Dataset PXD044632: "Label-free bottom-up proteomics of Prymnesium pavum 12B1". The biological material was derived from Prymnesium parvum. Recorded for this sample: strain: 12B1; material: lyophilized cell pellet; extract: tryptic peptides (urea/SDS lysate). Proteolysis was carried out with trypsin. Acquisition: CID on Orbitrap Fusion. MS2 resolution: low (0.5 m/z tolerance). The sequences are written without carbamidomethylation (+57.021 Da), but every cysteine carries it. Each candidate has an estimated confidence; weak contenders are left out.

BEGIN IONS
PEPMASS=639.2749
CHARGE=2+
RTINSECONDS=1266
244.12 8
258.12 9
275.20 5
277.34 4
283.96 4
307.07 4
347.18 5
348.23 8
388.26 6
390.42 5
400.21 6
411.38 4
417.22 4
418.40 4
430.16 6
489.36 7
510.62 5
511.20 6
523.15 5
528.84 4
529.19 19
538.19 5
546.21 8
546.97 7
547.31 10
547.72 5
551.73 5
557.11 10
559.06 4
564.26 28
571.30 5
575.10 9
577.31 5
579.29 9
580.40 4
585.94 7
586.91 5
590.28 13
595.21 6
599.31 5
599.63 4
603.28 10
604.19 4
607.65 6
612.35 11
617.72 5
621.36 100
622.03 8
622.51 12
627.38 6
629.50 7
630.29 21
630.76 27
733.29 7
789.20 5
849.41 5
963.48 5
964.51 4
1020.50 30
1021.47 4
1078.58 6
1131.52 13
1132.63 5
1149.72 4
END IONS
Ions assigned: y2 +QK (275.20); y3 +L (388.26); y4 +T (489.36); y8 (963.48); y9 +G (1020.50); b3 +AGE (258.12); b5 +GD (430.16); b11 (1131.52); precursor-H2O^2+ (630.29); y8 M+1 (964.51); y9 M+1 (1021.47); b11 M+1 (1132.63)
Assignment: AGEGDDDETLQK, 0.99
Chemical formula: C50H80N14O25
Bond coverage: 7 of 11
Organism: Prymnesium parvum
Measured neutral mass: 1276.535 Da
Residues the ladder does not order: A1-E3, D6-E8